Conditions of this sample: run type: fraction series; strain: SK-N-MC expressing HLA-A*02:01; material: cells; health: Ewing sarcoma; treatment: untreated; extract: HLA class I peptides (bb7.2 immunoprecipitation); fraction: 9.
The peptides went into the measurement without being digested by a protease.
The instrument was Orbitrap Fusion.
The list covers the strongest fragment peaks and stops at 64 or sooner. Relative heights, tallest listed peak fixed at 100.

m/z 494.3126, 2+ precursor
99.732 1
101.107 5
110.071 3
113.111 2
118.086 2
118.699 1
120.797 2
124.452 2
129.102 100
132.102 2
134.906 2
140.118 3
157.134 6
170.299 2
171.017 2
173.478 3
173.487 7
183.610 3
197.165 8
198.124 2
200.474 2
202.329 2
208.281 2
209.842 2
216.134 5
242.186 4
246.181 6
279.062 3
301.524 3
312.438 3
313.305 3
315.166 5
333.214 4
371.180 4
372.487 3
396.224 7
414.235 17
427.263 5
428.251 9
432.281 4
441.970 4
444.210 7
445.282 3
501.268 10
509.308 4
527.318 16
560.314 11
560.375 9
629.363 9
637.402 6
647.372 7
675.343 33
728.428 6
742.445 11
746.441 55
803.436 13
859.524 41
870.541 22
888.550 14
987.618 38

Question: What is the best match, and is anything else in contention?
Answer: KIGEKVSKV - near certain

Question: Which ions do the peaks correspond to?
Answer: 118.086 (y_1) | 246.181 (y_2) | 333.214 (y_3) | 432.281 (y_4) | 560.375 (y_5) | 746.441 (y_7) | 859.524 (y_8) | 242.186 (b_2) | 428.251 (b_4) | 742.445 (b_7) | 870.541 (b_8) | 728.428 (y_7-H2O) | 637.402 (b_6-H2O) | 427.263 (b_8-NH3^2) | 101.107 (a_1) | 987.618 (p) | 315.166 (internal GEK) | 414.235 (internal GEKV)

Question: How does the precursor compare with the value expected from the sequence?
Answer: The m/z calculates to 494.3135, so the error is -1.8 ppm.

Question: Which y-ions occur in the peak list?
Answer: y1, y2, y3, y4, y5, y7 and y8.